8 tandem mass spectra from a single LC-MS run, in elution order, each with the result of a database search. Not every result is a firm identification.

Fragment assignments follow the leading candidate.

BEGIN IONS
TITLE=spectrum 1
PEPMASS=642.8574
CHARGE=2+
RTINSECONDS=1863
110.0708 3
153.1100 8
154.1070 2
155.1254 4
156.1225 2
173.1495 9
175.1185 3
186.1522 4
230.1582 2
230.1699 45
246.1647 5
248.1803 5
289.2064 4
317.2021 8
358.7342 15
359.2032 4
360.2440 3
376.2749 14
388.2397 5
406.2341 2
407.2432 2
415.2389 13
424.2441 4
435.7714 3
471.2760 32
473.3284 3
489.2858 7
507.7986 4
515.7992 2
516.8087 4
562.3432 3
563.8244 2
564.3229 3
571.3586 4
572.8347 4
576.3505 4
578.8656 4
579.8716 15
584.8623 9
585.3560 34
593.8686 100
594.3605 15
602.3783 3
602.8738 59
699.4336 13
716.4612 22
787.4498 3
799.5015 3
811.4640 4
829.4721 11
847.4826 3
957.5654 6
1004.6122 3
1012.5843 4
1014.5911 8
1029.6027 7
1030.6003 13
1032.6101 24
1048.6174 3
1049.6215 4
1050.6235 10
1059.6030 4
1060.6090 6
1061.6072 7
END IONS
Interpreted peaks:
| m/z | ion |
|---|---|
| 376.2749 | y1 +K[TMT6plex] |
| 716.4612 | y4 +PSR |
| 358.7342 | y4 2+ |
| 317.2021 | b1 +[TMT6plex]-S |
| 388.2397 | b2 +A |
| 602.3783 | y3-NH3 |
| 699.4336 | y4-NH3 |
| 799.5015 | y5-H3PO4 |
| 435.7714 | y6-H3PO4 2+ |
| 471.2760 | b3-H3PO4 |
| 811.4640 | b6-H3PO4 |
| 406.2341 | b6-H3PO4 2+ |
| 289.2064 | a1 |
| 360.2440 | a2 |
| 593.8686 | precursor-H3PO4 2+ |
| 230.1699 | whole tag |
Top candidate: [TMT6plex]-SAT[Phospho]PSRK[TMT6plex]
Confidence: very high
Close rivals: -

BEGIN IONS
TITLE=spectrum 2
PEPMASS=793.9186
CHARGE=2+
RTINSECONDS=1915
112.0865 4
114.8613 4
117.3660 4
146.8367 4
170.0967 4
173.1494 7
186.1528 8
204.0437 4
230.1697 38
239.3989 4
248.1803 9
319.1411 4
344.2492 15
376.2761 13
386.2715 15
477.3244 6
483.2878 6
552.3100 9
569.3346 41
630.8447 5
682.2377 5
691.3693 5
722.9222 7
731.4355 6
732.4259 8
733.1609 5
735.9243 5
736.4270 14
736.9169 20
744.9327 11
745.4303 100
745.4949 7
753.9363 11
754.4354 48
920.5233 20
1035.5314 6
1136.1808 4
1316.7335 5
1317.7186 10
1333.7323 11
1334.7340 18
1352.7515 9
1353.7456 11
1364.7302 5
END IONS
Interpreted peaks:
| m/z | ion |
|---|---|
| 376.2761 | y1 +K[TMT6plex] |
| 477.3244 | y2 +T |
| 920.5233 | y7 |
| 386.2715 | b1 +[TMT6plex]-R |
| 483.2878 | b2-NH3 |
| 569.3346 | b3-H3PO4 |
| 744.9327 | precursor-H3PO4 2+ |
| 112.0865 | immonium R-NH3 |
| 230.1697 | whole tag |
Top candidate: [TMT6plex]-RNS[Phospho]PSGTTTK[TMT6plex]
Confidence: very high
Close rivals: -

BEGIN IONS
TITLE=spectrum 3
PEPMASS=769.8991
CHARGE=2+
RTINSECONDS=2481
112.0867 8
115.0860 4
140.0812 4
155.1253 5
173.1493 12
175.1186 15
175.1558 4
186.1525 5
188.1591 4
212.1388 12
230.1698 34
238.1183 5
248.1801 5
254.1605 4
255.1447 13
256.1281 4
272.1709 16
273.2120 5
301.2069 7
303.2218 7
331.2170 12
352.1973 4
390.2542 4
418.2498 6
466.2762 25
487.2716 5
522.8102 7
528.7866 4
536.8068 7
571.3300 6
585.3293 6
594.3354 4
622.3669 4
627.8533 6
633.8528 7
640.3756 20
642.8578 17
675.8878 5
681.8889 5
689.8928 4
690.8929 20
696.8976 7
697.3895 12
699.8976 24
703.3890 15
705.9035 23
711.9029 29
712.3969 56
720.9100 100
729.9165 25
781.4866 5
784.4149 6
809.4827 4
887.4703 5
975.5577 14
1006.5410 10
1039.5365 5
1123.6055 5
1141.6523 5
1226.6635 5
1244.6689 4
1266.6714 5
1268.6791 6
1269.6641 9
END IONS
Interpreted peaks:
| m/z | ion |
|---|---|
| 175.1186 | y1 +R |
| 272.1709 | y2 +P |
| 640.3756 | y6 |
| 331.2170 | b1 +[TMT6plex]-T |
| 418.2498 | b2 +S |
| 254.1605 | y2-H2O |
| 255.1447 | y2-NH3 |
| 622.3669 | y6-H2O |
| 487.2716 | b3-H2O |
| 528.7866 | b9-H3PO4 2+ |
| 585.3293 | b10-H3PO4 2+ |
| 633.8528 | b11-H3PO4 2+ |
| 303.2218 | a1 |
| 390.2542 | a2 |
| 720.9100 | precursor-H3PO4 2+ |
| 238.1183 | int PAS-H2O |
| 256.1281 | int PAS |
| 112.0867 | immonium R-NH3 |
| 230.1698 | whole tag |
Top candidate: [TMT6plex]-TSSAS[Phospho]RPASLPR
Confidence: low
Close rivals: [TMT6plex]-TSS[Phospho]ASRPASLPR (low)

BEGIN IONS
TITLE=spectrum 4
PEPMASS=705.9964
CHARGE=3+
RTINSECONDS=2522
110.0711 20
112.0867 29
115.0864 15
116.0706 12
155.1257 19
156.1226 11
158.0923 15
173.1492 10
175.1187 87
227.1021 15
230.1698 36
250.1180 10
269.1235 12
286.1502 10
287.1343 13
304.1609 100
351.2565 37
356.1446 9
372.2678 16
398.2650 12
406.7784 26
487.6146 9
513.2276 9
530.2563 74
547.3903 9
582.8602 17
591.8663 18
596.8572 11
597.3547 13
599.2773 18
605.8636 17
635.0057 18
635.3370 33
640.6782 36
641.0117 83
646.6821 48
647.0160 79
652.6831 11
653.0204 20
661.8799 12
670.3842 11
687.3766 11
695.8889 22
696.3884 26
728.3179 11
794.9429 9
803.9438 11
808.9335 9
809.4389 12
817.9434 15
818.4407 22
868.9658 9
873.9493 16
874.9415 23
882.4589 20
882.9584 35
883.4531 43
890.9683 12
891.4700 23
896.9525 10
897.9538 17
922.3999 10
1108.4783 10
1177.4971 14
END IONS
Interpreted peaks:
| m/z | ion |
|---|---|
| 175.1187 | y1 +R |
| 304.1609 | y2 +E |
| 530.2563 | y4 +PE |
| 372.2678 | b2 2+ +[TMT6plex]-K[TMT6plex]R |
| 158.0923 | y1-NH3 |
| 286.1502 | y2-H2O |
| 287.1343 | y2-NH3 |
| 513.2276 | y4-NH3 |
| 599.2773 | y5-H3PO4 |
| 728.3179 | y6-H3PO4 |
| 922.3999 | y8-H3PO4 |
| 1108.4783 | y9-H3PO4 |
| 406.7784 | b3-H3PO4 2+ |
| 596.8572 | b6-H3PO4 2+ |
| 356.1446 | int PEE |
| 110.0711 | immonium H |
| 112.0867 | immonium R-NH3 |
| 230.1698 | whole tag |
| 597.3547 | b6-H3PO4 2+ isotope |
Top candidate: [TMT6plex]-K[TMT6plex]RS[Phospho]WGHES[Phospho]PEER
Confidence: very high
Close rivals: -

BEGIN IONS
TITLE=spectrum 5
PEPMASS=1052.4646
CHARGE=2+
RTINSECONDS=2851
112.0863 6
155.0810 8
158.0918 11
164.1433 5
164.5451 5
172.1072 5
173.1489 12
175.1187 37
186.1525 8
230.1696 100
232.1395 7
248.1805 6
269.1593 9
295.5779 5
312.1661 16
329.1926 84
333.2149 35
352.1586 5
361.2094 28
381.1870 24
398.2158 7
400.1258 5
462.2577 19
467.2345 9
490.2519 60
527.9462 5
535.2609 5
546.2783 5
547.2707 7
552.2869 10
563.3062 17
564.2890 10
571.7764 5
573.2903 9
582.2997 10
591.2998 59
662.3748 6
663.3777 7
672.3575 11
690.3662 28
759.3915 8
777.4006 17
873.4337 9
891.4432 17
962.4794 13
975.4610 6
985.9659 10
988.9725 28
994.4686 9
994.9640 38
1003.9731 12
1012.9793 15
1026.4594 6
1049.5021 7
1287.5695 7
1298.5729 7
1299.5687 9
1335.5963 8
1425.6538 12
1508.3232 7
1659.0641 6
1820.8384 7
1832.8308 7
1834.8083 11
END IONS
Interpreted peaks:
| m/z | ion |
|---|---|
| 175.1187 | y1 +R |
| 232.1395 | y2 +G |
| 329.1926 | y3 +P |
| 361.2094 | b1 +[TMT6plex]-M |
| 490.2519 | b2 +E |
| 591.2998 | b3 +T |
| 690.3662 | b4 +V |
| 777.4006 | b5 +S |
| 891.4432 | b6 +N |
| 962.4794 | b7 +A |
| 1049.5021 | b8 +S |
| 158.0918 | y1-NH3 |
| 312.1661 | y3-NH3 |
| 398.2158 | y4-H3PO4 |
| 582.2997 | y6-H3PO4 |
| 573.2903 | b3-H2O |
| 672.3575 | b4-H2O |
| 759.3915 | b5-H2O |
| 873.4337 | b6-H2O |
| 333.2149 | a1 |
| 462.2577 | a2 |
| 563.3062 | a3 |
| 662.3748 | a4 |
| 155.0810 | int PG |
| 112.0863 | immonium R-NH3 |
| 230.1696 | whole tag |
Top candidate: [TMT6plex]-METVSNASSSSNPSS[Phospho]PGR
Confidence: high
Close rivals: -

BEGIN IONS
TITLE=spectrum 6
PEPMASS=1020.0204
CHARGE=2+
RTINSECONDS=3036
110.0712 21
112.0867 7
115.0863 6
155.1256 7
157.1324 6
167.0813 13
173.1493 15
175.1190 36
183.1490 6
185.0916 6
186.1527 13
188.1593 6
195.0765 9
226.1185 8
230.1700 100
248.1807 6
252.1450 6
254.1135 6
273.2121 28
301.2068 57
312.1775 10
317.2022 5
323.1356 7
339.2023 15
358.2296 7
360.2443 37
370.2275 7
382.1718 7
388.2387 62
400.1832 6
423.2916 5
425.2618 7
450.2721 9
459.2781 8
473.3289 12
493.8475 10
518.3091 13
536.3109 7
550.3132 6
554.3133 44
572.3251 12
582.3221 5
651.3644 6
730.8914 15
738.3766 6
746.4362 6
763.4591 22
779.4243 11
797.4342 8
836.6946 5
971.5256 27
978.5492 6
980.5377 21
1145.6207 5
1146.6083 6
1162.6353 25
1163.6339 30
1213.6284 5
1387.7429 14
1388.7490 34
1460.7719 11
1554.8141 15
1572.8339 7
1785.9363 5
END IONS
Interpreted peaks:
| m/z | ion |
|---|---|
| 175.1190 | y1 +R |
| 312.1775 | y2 +H |
| 425.2618 | y3 +I |
| 763.4591 | y6 +PLQ |
| 978.5492 | y8 +SQ |
| 1162.6353 | y10 +PS |
| 1387.7429 | y12 +PQ |
| 301.2068 | b1 +[TMT6plex]-A |
| 388.2387 | b2 +S |
| 746.4362 | y6-NH3 |
| 370.2275 | b2-H2O |
| 554.3133 | b4-H3PO4 |
| 651.3644 | b5-H3PO4 |
| 779.4243 | b6-H3PO4 |
| 1388.7490 | b12-H3PO4 |
| 273.2121 | a1 |
| 360.2443 | a2 |
| 167.0813 | int SP-H2O |
| 185.0916 | int SP |
| 226.1185 | int PQ |
| 339.2023 | int QPL |
| 400.1832 | int QPSS |
| 110.0712 | immonium H |
| 112.0867 | immonium R-NH3 |
| 230.1700 | whole tag |
| 1163.6339 | y10 isotope |
Top candidate: [TMT6plex]-ASPS[Phospho]PQPSSQPLQIHR
Confidence: high
Close rivals: -

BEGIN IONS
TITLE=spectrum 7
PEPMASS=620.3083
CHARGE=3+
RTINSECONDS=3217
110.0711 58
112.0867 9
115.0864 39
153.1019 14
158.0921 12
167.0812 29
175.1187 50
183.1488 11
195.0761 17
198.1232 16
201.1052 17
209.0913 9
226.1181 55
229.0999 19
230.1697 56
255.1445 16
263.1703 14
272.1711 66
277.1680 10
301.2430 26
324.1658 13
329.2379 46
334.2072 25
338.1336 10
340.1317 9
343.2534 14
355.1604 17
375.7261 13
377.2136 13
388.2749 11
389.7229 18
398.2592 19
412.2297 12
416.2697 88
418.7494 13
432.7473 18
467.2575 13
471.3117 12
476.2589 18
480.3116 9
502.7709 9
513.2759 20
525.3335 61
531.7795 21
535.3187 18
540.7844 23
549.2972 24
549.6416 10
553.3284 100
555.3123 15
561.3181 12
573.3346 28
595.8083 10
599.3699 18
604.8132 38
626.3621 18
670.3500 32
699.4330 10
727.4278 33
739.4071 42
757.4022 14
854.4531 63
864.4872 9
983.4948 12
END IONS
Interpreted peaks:
| m/z | ion |
|---|---|
| 175.1187 | y1 +R |
| 272.1711 | y2 +P |
| 329.2379 | b1 +[TMT6plex]-V |
| 416.2697 | b2 +S |
| 553.3284 | b3 +H |
| 277.1680 | b3 2+ |
| 389.7229 | b5 2+ +PQ |
| 502.7709 | b7 2+ +EP |
| 158.0921 | y1-NH3 |
| 255.1445 | y2-NH3 |
| 412.2297 | y4-H3PO4 |
| 513.2759 | y5-H3PO4 |
| 626.3621 | y6-H3PO4 |
| 757.4022 | y7-H3PO4 |
| 854.4531 | y8-H3PO4 |
| 983.4948 | y9-H3PO4 |
| 604.8132 | y11-H3PO4 2+ |
| 398.2592 | b2-H2O |
| 535.3187 | b3-H2O |
| 301.2430 | a1 |
| 388.2749 | a2 |
| 525.3335 | a3 |
| 198.1232 | int PQ-CO |
| 201.1052 | int PM-CO |
| 226.1181 | int PQ |
| 229.0999 | int PM |
| 355.1604 | int PQE |
| 110.0711 | immonium H |
| 112.0867 | immonium R-NH3 |
| 230.1697 | whole tag |
Top candidate: [TMT6plex]-VSHPQEPMLTAS[Phospho]PR
Confidence: high
Close rivals: -

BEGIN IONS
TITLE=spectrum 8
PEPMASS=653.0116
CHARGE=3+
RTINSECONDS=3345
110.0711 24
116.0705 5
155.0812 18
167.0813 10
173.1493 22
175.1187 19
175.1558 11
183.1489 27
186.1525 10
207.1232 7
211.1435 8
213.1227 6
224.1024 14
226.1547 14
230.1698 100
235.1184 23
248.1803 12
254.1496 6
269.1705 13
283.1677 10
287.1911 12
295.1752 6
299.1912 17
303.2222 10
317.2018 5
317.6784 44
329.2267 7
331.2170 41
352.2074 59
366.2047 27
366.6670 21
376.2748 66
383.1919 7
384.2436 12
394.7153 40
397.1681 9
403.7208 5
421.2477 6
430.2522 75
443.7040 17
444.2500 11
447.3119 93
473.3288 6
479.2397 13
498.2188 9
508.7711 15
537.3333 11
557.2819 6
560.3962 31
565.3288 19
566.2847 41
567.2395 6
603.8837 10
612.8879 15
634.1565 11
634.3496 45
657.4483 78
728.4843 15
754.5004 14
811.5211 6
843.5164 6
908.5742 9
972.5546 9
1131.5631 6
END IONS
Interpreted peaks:
| m/z | ion |
|---|---|
| 376.2748 | y1 +K[TMT6plex] |
| 473.3288 | y2 +P |
| 657.4483 | y4 +IA |
| 329.2267 | y4 2+ |
| 728.4843 | y5 +A |
| 331.2170 | b1 +[TMT6plex]-T |
| 303.2222 | a1 |
| 230.1698 | whole tag |
Top candidate: [TMT6plex]-TTRDY[Phospho]EGPAIAPK[TMT6plex]
Confidence: high
Close rivals: [TMT6plex]-TT[Phospho]RDYEGPAIAPK[TMT6plex] (very low)

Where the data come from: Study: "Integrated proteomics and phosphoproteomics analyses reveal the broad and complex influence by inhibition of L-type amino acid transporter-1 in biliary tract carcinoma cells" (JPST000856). The sample analysed here came from Homo sapiens. Recorded for this sample: strain: HuCCT1; material: biliary tract cancer cells; extract: IMAC phosphopeptide enrichment. The protease here was trypsin. The peptides were measured on Q Exactive.